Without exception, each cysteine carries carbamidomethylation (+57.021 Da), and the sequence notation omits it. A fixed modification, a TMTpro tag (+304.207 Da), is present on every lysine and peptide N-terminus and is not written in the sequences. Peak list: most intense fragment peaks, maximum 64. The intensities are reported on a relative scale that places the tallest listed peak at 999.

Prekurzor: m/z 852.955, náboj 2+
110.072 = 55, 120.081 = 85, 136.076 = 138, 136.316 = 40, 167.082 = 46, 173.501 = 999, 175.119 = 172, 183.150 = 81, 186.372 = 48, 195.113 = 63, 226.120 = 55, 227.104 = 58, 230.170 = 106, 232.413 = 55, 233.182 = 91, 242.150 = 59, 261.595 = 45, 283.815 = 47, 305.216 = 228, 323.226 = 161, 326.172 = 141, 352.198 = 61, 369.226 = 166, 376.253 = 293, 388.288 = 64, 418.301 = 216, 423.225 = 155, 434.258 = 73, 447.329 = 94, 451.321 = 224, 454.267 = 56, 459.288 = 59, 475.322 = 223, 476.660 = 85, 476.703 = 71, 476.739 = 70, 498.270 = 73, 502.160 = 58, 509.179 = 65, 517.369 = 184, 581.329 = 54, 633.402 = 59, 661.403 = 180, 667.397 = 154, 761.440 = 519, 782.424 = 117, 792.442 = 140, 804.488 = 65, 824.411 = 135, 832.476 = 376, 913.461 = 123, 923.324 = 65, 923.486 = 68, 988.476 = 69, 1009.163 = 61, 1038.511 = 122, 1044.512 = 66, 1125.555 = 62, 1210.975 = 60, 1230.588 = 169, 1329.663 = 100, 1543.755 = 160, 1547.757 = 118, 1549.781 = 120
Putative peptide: AVWMMDSEK, 99%
Modified residues: only the fixed ones | Chemical formula: C63[13C]14H123N13[15N]4O21S2 | Matched intensity: 29% | Source protein: E3 ubiquitin-protein ligase NEDD4 (Nedd4, P46935) | Position in protein: 798-806 | Observed mass: 1703.895 Da
Annotated peaks: 305.22 is intact tag, 376.25 is b1, 447.33 is a2, 451.32 is y1, 475.32 is b2, 633.40 is a3, 661.40 is b3, 667.40 is y3, 782.42 is y4, 792.44 is b4, 913.46 is y5, 923.49 is b5, 1038.51 is b6, 1044.51 is y6, 1230.59 is y7, 1329.66 is y8

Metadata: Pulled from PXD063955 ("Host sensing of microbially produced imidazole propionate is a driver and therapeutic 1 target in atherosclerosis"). The sample originates from Mus musculus. Digested with trypsin. Acquisition details: instrument Orbitrap Fusion, fragmentation HCD.